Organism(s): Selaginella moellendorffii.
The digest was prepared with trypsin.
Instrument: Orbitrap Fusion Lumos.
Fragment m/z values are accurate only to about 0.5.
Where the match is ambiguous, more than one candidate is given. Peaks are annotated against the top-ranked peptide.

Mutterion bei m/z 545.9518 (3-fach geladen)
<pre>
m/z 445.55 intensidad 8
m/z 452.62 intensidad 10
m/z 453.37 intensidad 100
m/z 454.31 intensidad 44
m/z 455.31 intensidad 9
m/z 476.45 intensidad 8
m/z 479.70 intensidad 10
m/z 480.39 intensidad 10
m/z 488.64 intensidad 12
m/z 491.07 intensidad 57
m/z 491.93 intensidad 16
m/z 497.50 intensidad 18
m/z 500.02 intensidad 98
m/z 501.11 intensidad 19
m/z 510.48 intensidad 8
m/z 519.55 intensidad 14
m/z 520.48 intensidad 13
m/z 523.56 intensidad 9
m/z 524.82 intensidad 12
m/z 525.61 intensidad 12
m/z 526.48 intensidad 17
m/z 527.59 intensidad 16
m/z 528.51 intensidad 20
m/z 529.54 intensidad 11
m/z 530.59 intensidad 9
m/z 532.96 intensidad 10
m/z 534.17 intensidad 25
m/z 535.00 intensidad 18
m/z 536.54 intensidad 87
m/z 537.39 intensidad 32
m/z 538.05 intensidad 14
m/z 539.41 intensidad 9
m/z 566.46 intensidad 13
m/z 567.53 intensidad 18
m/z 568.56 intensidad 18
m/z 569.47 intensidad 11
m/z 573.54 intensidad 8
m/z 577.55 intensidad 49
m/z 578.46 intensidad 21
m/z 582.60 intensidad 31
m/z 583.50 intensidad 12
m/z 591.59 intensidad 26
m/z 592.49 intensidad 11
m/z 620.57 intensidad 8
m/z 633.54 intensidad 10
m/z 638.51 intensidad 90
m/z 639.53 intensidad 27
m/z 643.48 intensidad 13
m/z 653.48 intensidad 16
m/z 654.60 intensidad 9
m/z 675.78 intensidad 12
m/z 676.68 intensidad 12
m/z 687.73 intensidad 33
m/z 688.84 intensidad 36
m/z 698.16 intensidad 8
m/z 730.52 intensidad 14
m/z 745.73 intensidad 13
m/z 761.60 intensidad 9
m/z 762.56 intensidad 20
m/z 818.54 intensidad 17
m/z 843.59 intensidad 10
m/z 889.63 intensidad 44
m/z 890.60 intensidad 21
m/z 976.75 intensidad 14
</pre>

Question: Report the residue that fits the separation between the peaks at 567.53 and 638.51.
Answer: Peak-to-peak difference 70.98; matches alanine (A), residue mass 71.04.

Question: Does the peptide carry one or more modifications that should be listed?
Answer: Yes, the peptide carries oxidation on M12.

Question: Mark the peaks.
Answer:
643.48: y5
730.52: y6
500.02: y9(2+)
567.53: b5
638.51: b6
497.50: b10(2+)
620.57: b12(2+) or b6-H2O
745.73: b14(2+) or y14-H2O(2+)
639.53: b6 13C

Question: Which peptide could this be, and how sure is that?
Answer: KPLDIAPGNSVM[Oxidation]YSK - 98%

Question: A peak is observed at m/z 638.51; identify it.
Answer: m/z: 638.51 | Ion: b6 | Description: the first 6 residues (KPLDIA), charge 1+

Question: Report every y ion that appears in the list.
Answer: y5, y6 and y9.

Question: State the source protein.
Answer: 20 kDa chaperonin, chloroplastic (SELMODRAFT_122882, D8SQV7), residues 155 to 169; it is shared, with other genes numbering 1.